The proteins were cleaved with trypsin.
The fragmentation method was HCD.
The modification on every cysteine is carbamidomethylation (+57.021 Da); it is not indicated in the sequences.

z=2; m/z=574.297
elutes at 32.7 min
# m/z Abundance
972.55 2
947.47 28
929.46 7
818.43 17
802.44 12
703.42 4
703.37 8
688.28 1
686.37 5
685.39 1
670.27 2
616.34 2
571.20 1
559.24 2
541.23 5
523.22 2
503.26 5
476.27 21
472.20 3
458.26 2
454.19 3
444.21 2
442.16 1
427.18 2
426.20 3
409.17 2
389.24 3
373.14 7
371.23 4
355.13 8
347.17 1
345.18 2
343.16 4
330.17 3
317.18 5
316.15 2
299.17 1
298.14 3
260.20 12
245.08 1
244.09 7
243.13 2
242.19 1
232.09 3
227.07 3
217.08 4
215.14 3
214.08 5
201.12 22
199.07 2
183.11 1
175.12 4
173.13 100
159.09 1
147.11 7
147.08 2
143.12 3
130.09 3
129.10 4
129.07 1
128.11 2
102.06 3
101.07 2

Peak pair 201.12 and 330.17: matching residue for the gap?
The gap amounts to 129.05; the matching residue is glutamate (E) at residue mass 129.04.

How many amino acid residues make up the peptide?
10 residues long.

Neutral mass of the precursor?
That works out to 1146.579 Da: (m/z − 1.00728) × 2.

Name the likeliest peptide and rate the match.
SLEDQVSELK (99%)

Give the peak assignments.
imm(Q) 101.07; imm(E) 102.06; y1-H2O+ 129.10; y1-NH3+ 130.09; y1+ 147.11; a2+ 173.13; b2-H2O+ 183.11; SE-H2O internal 199.07; b2+ 201.12; LE-CO internal 215.14; SE internal 217.08; ED-H2O internal 227.07; y2-H2O+ 242.19; LE internal 243.13; DQ internal 244.09; ED internal 245.08; y2+ 260.20; VSE-H2O internal 298.14; VSE internal 316.15; b3+ 330.17; DQV internal 343.16; EDQ-H2O internal 355.13; y3-H2O+ 371.23; EDQ internal 373.14; y3+ 389.24; b4-H2O+ 427.18; QVSE internal 444.21; y4-H2O+ 458.26; EDQV internal 472.20; y4+ 476.27; y6-H2O+ 685.39; y6-NH3+ 686.37; y7+ 818.43; y8-H2O+ 929.46; y8+ 947.47